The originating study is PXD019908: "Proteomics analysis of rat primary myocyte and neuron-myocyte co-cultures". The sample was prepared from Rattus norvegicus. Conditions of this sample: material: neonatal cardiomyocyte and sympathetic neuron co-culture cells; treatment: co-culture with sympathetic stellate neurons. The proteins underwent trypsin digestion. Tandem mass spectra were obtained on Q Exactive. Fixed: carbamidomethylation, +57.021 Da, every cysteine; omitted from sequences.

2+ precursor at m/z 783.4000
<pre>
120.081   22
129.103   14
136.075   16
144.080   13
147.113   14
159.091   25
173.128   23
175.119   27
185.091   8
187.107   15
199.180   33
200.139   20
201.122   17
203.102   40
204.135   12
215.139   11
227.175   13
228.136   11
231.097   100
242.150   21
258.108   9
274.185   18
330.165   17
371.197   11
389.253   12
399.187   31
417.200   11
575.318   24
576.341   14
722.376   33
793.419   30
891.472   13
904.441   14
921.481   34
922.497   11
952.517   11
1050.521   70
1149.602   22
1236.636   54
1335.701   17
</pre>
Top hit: TEVSVEQAFGELTR
Confidence in the match: 90%
Runners-up: n/a
Chemical formula: C67H108N18O25
Intensity explained: 65%
Backbone bonds with an ion: 10 of 13
Order not fixed by the main ion series: T1-E2, G10-E11, L12-T13
Fragment ions:
<pre>
120.081   22 imm F
129.103   14 n/a
136.075   16 n/a
144.080   13 n/a
147.113   14 n/a
159.091   25 n/a
173.128   23 n/a
175.119   27 y1
185.091   8 n/a
187.107   15 internal VS
199.180   33 n/a
200.139   20 n/a
201.122   17 n/a
203.102   40 a2
204.135   12 n/a
215.139   11 internal LT
227.175   13 n/a
228.136   11 n/a
231.097   100 b2
242.150   21 n/a
258.108   9 internal EQ
274.185   18 n/a
330.165   17 b3
371.197   11 n/a
389.253   12 y3
399.187   31 b4-H2O
417.200   11 b4
575.318   24 y5
576.341   14 n/a
722.376   33 y6
793.419   30 y7
891.472   13 n/a
904.441   14 y8-NH3
921.481   34 y8
922.497   11 n/a
952.517   11 n/a
1050.521   70 y9
1149.602   22 y10
1236.636   54 y11
1335.701   17 y12
</pre>